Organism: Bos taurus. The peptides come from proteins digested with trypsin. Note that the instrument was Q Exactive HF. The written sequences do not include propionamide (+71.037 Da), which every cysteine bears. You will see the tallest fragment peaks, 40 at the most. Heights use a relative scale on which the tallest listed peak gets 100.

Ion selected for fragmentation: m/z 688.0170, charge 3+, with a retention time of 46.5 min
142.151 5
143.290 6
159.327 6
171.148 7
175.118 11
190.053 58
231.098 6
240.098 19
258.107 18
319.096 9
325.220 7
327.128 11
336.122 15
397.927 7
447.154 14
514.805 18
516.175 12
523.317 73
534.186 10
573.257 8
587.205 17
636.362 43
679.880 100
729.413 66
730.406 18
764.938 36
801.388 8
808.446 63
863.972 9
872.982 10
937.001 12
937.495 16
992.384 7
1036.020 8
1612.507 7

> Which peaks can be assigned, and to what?
- 175.118: y1
- 523.317: y10++
- 636.362: y12++
- 679.880: y13++
- 729.413: y14++
- 764.938: y15++
- 808.446: y16++
- 937.001: y18++
- 190.053: b1
- 319.096: b2
- 447.154: b3
- 534.186: b4
- 514.805: y10-NH3++
- 863.972: y17-NH3++
- 516.175: b4-H2O
- 587.205: b5-H2O
- 240.098: internal EQ-H2O
- 258.107: internal EQ
- 937.495: y18++ isotope

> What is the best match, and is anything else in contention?
[+42.0106]-M[+15.9949]EQSAVSPEPPGPRPVLGR, confident

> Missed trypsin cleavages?
No, none.

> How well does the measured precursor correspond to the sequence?
The deviation from the calculated m/z of 688.0177 is -1.0 ppm.

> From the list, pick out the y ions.
y1, y10, y12, y13, y14, y15, y16 and y18.